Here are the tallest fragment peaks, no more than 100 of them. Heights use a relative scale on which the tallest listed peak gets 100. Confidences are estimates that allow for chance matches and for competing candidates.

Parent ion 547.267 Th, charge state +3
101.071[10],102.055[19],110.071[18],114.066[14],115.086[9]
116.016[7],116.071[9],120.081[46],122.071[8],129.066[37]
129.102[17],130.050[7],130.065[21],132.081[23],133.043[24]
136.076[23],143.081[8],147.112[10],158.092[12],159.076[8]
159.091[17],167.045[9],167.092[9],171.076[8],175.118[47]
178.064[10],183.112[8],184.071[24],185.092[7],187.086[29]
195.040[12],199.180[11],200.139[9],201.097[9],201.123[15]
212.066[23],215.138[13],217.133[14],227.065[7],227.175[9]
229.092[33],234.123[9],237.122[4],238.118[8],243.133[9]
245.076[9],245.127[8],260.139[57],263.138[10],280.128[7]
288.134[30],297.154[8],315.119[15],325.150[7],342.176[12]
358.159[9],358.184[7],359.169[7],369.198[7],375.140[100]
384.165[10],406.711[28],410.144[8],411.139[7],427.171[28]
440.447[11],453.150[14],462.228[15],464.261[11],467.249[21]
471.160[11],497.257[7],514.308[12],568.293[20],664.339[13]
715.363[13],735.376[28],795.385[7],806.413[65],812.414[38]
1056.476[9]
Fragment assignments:
175.12	y1
369.20	y2
497.26	y3
568.29	y4
715.36	y5
358.18	y5++
812.41	y6
406.71	y6++
1056.48	y8
229.09	b2
342.18	b3
158.09	y1-NH3
795.39	y6-NH3
462.23	y7-H2O++
212.07	b2-NH3
325.15	b3-NH3
201.10	a2
358.16	internal LED
101.07	imm(Q)
102.06	imm(E)
110.07	imm(H)
120.08	imm(F)
Proposed peptide: NNLLEDEPFAQH[Carbamidomethyl]R - 90%
Modifications: carbamidomethylation on H12 | Molecular formula: C70H106N22O24 | Cleavages seen: 9 of 12 | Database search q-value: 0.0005

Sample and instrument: organism=Rattus norvegicus. Experimental condition: method: nanoLC-MS/MS, data-dependent acquisition, label-free. The protein sample was treated with trypsin for digestion.